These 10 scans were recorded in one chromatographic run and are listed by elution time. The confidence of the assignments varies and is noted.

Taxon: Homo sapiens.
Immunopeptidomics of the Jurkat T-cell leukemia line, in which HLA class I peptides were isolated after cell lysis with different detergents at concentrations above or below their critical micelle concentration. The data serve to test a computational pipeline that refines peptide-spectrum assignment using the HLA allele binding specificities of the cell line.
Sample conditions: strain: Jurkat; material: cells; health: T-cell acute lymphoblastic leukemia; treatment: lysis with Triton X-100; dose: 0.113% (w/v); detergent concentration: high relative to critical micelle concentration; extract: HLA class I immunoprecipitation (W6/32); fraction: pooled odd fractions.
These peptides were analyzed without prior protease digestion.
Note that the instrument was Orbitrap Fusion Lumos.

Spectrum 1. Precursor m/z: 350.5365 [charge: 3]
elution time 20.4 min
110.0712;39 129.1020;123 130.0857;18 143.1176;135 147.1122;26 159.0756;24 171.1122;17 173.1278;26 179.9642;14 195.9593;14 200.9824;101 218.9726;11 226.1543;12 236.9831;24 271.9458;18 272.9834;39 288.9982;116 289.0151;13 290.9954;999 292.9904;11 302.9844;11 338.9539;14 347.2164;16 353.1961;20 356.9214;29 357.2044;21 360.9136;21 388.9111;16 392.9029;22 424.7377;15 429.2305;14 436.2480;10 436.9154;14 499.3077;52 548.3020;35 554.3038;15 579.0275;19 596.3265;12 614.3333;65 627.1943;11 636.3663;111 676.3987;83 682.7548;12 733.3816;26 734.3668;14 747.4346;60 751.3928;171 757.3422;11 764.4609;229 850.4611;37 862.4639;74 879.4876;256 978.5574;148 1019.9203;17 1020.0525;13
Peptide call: AVDAPRRHK (98%)
Precursor mass error: -1.3 ppm
Peak labels: y1 = 147.1122 | y5++ = 347.2164 | y6 = 764.4609 | y7 = 879.4876 | y8 = 978.5574 | b2 = 171.1122 | y1-H2O = 129.1020 | y1-NH3 = 130.0857 | y5-NH3 = 676.3987 | y6-NH3 = 747.4346 | y7-NH3 = 862.4639 | a2 = 143.1176 | immonium H = 110.0712

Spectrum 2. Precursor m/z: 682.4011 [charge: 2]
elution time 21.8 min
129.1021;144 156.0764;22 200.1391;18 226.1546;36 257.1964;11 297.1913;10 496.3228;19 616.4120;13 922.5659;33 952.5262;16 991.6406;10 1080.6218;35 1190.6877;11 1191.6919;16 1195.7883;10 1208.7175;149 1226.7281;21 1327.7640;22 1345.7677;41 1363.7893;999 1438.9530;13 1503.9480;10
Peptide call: RIAGQVAAANKKH (80%)
Peak labels: y1 = 156.0764 | b10 = 952.5262 | b11 = 1080.6218 | b12 = 1208.7175 | y12-NH3 = 1190.6877 | b12-NH3 = 1191.6919 | precursor = 1363.7893

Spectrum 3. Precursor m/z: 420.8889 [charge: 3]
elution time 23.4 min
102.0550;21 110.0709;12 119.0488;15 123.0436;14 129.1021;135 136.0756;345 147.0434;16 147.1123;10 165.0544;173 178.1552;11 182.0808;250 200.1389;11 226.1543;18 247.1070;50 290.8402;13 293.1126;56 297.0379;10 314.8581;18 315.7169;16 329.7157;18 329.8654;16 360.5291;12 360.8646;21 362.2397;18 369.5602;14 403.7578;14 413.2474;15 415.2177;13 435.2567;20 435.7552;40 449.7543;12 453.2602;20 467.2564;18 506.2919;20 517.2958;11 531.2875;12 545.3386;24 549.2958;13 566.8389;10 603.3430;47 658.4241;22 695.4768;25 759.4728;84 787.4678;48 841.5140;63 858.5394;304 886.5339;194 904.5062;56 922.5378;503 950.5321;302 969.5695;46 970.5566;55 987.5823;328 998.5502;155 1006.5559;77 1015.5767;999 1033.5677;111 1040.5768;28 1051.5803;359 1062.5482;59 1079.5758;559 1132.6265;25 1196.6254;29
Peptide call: KRRKM(ox)AYEY (90%)
Precursor mass error: +0.3 ppm
Peak labels: y1 = 182.0808 | b6 = 787.4678 | b7 = 950.5321 | b8 = 1079.5758 | y2-H2O = 293.1126 | b7-CH4SO = 886.5339 | b7-NH3++ = 467.2564 | b8-CH4SO = 1015.5767 | b8-NH3 = 1062.5482 | b8-H2O++ = 531.2875 | a6 = 759.4728 | a7 = 922.5378 | a8 = 1051.5803 | precursor-NH3+++ = 415.2177 | immonium E = 102.0550 | immonium Y = 136.0756

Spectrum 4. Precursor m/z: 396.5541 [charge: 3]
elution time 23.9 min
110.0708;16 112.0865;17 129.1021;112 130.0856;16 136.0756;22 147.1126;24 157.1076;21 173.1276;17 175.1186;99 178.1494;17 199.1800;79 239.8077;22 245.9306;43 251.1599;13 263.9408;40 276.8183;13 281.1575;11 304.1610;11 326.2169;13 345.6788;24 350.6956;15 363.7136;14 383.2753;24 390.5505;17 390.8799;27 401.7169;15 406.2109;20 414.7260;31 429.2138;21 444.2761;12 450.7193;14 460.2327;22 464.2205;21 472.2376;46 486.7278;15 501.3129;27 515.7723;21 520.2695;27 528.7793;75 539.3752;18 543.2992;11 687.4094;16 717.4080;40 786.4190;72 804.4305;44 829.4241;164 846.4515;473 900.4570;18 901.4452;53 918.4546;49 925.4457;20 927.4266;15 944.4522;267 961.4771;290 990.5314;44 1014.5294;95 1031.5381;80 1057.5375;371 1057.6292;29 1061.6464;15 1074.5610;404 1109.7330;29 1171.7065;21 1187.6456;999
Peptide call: no confident match

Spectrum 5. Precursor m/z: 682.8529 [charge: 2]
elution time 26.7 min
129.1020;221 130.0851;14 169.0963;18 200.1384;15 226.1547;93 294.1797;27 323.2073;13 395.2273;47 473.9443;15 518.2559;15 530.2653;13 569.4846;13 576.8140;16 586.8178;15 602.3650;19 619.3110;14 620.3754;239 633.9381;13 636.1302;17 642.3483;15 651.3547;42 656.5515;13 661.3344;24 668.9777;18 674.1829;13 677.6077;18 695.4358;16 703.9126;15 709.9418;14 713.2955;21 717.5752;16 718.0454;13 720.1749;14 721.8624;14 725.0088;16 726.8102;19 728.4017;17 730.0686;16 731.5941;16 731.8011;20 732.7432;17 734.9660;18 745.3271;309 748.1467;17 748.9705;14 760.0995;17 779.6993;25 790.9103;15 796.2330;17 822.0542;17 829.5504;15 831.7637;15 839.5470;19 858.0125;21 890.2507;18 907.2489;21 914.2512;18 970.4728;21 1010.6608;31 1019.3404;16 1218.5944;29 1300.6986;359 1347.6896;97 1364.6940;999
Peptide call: RTQM(ox)PDPKTFK (90%)
Precursor mass error: -0.4 ppm
Peak labels: y2 = 294.1797 | y3 = 395.2273 | y5 = 620.3754 | b6 = 745.3271 | b8 = 970.4728 | b10 = 1218.5944 | y1-H2O = 129.1020 | y1-NH3 = 130.0851 | y5-H2O = 602.3650 | precursor = 1364.6940

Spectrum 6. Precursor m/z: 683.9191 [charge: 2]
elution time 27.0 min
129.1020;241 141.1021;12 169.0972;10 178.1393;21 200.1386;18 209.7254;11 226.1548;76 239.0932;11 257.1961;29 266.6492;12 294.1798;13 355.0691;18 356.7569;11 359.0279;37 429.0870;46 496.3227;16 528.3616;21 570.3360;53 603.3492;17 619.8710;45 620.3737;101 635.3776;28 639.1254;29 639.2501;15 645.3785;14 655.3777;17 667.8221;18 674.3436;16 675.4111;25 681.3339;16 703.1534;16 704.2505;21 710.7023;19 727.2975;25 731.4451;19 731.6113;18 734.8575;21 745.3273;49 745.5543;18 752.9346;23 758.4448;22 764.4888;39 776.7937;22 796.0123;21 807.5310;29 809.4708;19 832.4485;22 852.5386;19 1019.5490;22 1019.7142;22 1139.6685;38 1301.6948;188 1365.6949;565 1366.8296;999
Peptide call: KVFEVHVRPKK (90%)
Precursor mass error: -0.6 ppm
Peak labels: y4 = 528.3616 | y6 = 764.4888 | y9 = 1139.6685 | y9++ = 570.3360 | y10++ = 619.8710 | b5 = 603.3492 | y1-H2O = 129.1020 | y2-H2O = 257.1961 | precursor-NH3++ = 675.4111 | precursor = 1366.8296

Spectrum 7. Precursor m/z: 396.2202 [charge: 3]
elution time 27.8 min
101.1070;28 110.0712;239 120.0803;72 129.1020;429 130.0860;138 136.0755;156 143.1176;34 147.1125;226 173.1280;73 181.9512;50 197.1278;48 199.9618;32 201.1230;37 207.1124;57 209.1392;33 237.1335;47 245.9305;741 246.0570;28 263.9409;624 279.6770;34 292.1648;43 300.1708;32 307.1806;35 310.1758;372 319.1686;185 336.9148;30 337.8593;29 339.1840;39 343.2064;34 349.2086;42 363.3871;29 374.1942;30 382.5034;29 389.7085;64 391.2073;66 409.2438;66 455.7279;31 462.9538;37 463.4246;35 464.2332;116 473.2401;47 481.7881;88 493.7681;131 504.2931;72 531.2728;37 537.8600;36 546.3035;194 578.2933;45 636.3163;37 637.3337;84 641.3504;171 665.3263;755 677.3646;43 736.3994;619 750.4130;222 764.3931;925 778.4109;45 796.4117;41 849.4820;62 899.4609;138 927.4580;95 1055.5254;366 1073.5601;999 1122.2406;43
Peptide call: ISFRHHVYK (99%)
Precursor mass error: -1.6 ppm
Peak labels: y1 = 147.1125 | y2 = 310.1758 | y3 = 409.2438 | y4 = 546.3035 | y7++ = 493.7681 | y8 = 1073.5601 | b2 = 201.1230 | b4 = 504.2931 | b5 = 641.3504 | b6 = 778.4109 | b6++ = 389.7085 | y1-H2O = 129.1020 | y1-NH3 = 130.0860 | y2-H2O = 292.1648 | a2 = 173.1280 | a6 = 750.4130 | internal HHV = 374.1942 | internal SFR = 391.2073 | internal FRHH = 578.2933 | immonium K = 101.1070 | immonium H = 110.0712 | immonium F = 120.0803 | immonium Y = 136.0755

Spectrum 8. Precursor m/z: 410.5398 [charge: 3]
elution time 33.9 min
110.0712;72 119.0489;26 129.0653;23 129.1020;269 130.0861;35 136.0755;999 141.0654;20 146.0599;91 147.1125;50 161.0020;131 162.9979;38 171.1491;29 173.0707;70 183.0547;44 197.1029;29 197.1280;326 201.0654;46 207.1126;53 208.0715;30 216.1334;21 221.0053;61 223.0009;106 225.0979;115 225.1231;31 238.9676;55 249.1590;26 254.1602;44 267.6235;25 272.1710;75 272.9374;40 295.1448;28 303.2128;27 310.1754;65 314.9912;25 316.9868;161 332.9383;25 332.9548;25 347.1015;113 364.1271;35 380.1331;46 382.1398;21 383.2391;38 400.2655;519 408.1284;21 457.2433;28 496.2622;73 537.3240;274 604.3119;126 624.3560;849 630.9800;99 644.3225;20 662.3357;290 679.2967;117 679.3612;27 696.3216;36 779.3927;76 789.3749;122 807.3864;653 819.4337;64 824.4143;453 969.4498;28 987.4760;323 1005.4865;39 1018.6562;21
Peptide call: unassigned

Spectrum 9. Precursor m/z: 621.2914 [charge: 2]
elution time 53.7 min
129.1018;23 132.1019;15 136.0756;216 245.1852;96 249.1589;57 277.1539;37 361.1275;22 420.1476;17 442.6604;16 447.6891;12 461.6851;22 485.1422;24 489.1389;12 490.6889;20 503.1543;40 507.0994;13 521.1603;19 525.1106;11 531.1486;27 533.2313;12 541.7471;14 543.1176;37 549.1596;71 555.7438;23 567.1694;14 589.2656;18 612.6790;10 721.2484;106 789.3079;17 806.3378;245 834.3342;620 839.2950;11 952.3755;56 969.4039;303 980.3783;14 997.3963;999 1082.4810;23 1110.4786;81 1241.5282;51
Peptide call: none found

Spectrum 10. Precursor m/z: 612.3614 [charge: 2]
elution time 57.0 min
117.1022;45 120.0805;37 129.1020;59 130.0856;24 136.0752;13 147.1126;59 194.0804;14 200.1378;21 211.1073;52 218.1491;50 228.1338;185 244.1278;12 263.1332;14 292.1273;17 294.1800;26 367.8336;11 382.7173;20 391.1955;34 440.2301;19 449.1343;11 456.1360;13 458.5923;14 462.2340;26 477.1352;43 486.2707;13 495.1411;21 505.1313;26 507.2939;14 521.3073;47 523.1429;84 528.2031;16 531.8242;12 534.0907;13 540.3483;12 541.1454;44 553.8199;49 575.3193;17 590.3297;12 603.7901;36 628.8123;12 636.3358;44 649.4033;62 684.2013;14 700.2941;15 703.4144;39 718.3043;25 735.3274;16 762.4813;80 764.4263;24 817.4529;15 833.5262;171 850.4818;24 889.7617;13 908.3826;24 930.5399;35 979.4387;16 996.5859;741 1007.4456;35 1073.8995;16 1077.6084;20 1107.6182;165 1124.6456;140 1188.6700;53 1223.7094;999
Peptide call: not identified